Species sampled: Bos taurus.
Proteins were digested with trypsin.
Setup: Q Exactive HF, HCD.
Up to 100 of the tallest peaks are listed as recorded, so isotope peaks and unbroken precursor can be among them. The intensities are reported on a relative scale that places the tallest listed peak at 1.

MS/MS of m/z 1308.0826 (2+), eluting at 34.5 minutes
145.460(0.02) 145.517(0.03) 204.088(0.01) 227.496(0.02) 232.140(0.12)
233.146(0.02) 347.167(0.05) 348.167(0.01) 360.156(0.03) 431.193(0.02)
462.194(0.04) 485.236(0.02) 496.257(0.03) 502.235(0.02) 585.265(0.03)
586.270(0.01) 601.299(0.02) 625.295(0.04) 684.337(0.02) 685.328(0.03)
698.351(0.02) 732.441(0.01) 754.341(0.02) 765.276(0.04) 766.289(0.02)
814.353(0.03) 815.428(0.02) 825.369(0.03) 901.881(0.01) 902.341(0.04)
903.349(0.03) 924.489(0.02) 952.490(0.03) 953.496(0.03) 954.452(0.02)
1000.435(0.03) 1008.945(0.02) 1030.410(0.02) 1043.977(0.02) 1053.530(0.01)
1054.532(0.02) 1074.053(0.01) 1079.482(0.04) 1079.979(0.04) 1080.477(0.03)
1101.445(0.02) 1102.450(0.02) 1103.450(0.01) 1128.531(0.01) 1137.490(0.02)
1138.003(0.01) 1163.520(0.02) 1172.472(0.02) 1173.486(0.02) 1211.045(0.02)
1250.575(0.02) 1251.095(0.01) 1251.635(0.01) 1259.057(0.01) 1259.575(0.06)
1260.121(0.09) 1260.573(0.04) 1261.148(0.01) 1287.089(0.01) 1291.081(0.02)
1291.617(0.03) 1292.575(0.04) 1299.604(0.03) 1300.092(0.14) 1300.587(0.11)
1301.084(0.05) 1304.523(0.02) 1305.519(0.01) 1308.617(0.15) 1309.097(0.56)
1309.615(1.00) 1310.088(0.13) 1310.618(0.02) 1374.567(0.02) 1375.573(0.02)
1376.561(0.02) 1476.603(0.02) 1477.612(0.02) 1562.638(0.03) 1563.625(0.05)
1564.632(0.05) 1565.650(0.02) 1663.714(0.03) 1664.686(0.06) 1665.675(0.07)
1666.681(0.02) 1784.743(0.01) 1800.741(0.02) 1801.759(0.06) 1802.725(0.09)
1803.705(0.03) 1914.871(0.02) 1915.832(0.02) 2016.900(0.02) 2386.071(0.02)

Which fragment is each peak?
[(232.140, "y(2)"), (347.167, "y(3)"), (462.194, "y(4)"), (765.276, "y(7)"), (902.341, "y(8)"), (1030.410, "y(9)"), (1101.445, "y(10)"), (1172.472, "y(11)"), (1374.567, "y(13)"), (1562.638, "y(15)"), (1800.741, "y(17)"), (601.299, "b(6)"), (815.428, "b(8)"), (952.490, "b(9)"), (1053.530, "b(10)"), (954.452, "b(19)(2+)"), (684.337, "b(7)-18"), (924.489, "a(9)"), (360.156, "PFD internal"), (431.193, "PFDA internal"), (233.146, "y(2) isotope"), (348.167, "y(3) isotope"), (903.349, "y(8) isotope"), (953.496, "b(9) isotope"), (1054.532, "b(10) isotope"), (1102.450, "y(10) isotope"), (1103.450, "y(10) 2nd isotope"), (1375.573, "y(13) isotope")]

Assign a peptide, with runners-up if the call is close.
VPFDAATLHTSTAMAAQHGMDDDGR (confidence 0.99)

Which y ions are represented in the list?
y2, y3, y4, y7, y8, y9, y10, y11, y13, y15 and y17.

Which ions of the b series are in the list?
b6, b8, b9, b10 and b19.

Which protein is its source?
Gelsolin (GSN, Q3SX14), residues 369 to 393.